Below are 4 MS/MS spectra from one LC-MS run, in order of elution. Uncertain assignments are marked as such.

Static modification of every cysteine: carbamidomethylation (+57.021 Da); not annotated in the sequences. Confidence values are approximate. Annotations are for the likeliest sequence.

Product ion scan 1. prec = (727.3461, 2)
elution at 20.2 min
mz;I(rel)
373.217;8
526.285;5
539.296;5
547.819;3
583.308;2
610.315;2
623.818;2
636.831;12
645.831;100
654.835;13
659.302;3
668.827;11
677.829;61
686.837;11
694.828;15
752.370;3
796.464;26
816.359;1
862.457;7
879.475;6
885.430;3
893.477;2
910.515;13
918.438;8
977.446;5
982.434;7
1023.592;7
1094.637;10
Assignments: nothing assigned
Shortlist: no reliable match

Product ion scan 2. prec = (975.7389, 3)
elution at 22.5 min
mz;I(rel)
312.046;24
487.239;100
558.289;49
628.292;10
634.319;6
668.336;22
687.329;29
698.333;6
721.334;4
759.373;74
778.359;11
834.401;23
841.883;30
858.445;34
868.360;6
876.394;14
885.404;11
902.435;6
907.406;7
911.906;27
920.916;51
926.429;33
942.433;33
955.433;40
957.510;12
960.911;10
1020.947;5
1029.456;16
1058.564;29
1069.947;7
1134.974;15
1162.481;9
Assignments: 759.373 is y7; 858.445 is y8; 902.435 is y18²⁺; 957.510 is y9; 1058.564 is y10
Shortlist:
1. S[+79.9663]PS[+79.9663]PGPNHTSNSSNASNATVVPQNSSAR, probability 0.10
2. S[+79.9663]PSPGPNHTSNSSNAS[+79.9663]NATVVPQNSSAR, probability 0.10
3. SPS[+79.9663]PGPNHTSNSSNAS[+79.9663]NATVVPQNSSAR, probability 0.10

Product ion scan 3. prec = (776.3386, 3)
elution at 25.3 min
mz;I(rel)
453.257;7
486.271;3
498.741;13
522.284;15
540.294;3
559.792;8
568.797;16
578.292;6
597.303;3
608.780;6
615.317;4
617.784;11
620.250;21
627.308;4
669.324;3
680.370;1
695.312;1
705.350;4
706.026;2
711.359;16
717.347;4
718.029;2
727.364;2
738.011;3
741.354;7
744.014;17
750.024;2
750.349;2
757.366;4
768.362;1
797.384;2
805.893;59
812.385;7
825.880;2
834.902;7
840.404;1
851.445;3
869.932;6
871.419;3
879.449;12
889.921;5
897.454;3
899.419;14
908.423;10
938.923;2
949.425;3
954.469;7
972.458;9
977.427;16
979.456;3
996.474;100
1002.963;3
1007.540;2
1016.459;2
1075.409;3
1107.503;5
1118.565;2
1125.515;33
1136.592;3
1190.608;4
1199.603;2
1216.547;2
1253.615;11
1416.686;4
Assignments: nothing assigned
Shortlist: unassigned

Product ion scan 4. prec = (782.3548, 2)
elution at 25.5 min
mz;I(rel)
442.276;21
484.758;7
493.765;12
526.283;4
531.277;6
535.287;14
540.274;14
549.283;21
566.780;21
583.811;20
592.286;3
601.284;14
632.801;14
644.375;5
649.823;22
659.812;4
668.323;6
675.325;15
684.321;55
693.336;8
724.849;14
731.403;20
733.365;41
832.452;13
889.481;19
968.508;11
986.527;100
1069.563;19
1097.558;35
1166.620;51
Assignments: nothing assigned
Shortlist: no peptide assigned

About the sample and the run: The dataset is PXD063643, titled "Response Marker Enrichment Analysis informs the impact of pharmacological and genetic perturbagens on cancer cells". Taxon: Homo sapiens. Conditions of this sample: strain: P31/FUJ; material: acute myeloid leukaemia cell line cells; health: acute myeloid leukaemia; extract: phosphopeptide enrichment (TiO2). The protease used was trypsin. Measurements were performed with Q Exactive as the instrument.